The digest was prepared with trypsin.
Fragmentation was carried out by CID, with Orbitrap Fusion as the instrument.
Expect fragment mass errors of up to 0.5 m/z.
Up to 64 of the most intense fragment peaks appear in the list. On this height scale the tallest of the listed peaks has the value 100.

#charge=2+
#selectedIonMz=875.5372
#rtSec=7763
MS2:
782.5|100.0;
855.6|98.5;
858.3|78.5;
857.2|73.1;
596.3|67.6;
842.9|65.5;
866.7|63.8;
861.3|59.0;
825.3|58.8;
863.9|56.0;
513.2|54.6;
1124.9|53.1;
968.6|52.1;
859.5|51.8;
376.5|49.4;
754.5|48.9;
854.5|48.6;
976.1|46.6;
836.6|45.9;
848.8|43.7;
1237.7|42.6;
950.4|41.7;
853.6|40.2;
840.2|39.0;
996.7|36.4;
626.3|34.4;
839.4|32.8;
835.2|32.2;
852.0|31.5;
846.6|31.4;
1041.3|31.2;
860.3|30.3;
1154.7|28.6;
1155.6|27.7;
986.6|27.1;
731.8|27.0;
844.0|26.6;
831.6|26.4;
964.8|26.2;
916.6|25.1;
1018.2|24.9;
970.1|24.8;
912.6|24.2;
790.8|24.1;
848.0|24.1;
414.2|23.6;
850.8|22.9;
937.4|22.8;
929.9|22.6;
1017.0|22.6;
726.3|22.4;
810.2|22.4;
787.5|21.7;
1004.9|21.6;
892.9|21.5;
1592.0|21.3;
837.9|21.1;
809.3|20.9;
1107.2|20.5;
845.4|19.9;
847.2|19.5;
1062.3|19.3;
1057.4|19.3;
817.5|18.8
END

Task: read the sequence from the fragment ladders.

A neutral mass of 1749.060 Da follows from the precursor at m/z 875.5372 with charge 2+.

Starting from water plus a proton (19.018), the y series reads from the C-terminus:
y1 376.5: +357.5 = K(+229.16)
y3 596.3: +219.8 = possibly G + Y (order not shown)
y4 782.5: +186.2 = W
y6 996.7: +214.2 = possibly D + V, or L/I + T (order not shown)
y7 1124.9: +128.2 = Q
y8 1237.7: +112.8 = L/I
Remaining mass between the last y ion and MH+: 512.4 = possibly P + W, after taking off the terminal +229.16 (order not shown)

b series from the N-terminal end, starting value H+ (1.007):
b2 414.2: +413.2 = possibly A + L/I, or P + S, after taking off the terminal +229.16 (order not shown)
b3 513.2: +99.0 = V
b4 626.3: +113.1 = L/I
b5 754.5: +128.2 = Q
b6 855.6: +101.1 = T
b7 968.6: +113.0 = L/I
b8 1154.7: +186.1 = W
Taking water and the last b ion from MH+ leaves 577.4 = a gap (residues unknown)

Partial sequence: <gap 413.2>VLQTLW<gap 219.8>K[+229.1629]. Any L could be I.

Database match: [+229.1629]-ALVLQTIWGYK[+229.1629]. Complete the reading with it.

413.2 = [+229.1629]-AL (calculated 413.284)
219.8 = GY (calculated 220.085)
Calculated mass 1749.059 Da; observed 1749.060 Da.

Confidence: very strong, 99%
Fragment annotation:
m/z 376.5: y1
m/z 414.2: b2
m/z 513.2: b3
m/z 596.3: y3
m/z 626.3: b4
m/z 754.5: b5
m/z 782.5: y4
m/z 855.6: b6
m/z 866.7: precursor-H2O^2+
m/z 968.6: b7
m/z 996.7: y6
m/z 1124.9: y7
m/z 1154.7: b8
m/z 1237.7: y8